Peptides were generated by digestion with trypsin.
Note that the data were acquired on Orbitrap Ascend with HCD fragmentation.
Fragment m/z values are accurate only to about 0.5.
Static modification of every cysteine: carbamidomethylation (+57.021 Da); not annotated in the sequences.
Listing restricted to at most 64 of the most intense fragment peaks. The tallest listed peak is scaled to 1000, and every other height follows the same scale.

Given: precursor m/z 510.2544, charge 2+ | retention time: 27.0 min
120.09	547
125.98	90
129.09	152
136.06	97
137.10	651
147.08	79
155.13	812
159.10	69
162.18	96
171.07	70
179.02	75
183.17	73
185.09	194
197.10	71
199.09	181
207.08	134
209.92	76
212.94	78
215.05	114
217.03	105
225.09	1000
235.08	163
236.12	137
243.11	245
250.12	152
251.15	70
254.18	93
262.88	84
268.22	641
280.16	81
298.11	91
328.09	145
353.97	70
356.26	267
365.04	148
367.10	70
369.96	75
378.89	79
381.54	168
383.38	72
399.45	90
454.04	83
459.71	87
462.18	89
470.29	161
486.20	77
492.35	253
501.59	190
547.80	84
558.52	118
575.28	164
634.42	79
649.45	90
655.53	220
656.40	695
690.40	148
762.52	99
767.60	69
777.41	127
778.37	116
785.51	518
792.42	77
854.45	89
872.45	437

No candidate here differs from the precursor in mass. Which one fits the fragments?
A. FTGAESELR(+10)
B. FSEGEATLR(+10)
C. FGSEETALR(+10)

B. Matched b and y ions stand at 3 for A, 9 for B and 6 for C.

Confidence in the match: confident
Annotation:
y6	656.40
y7	785.51
y8	872.45
y1	185.09
b2	235.08
y4	470.29
a2	207.08
b2-18	217.03
y2	298.11
y8-18	854.45
y2-18	280.16